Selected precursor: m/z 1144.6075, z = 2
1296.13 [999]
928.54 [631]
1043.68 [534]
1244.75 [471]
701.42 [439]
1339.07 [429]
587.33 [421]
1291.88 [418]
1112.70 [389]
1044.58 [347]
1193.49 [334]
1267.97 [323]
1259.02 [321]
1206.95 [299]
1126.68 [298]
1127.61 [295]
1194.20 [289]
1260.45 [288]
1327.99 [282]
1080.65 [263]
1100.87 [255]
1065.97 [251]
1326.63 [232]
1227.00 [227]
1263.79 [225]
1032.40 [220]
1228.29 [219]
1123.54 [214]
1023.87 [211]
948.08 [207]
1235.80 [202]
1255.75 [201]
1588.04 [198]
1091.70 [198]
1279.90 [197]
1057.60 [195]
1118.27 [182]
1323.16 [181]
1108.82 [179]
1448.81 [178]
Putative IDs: not identified

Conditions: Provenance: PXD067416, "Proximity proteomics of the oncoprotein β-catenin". The sample under study is from Homo sapiens. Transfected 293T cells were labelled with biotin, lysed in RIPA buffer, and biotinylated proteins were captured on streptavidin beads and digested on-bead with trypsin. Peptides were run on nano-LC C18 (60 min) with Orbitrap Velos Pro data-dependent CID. Sample details: strain: HEK293T; material: cells, streptavidin pull-down of biotinylated proteins; genotype: BioID-CTNNB1 fusion, transient; treatment: biotin; dose: 50 µM biotin; time: 18 h biotin labelling; medium: DMEM with 10% fetal bovine serum. enzyme=trypsin. Precursors were fragmented using CID; instrument: LTQ Orbitrap Velos. Fragment m/z values are accurate only to about 0.5.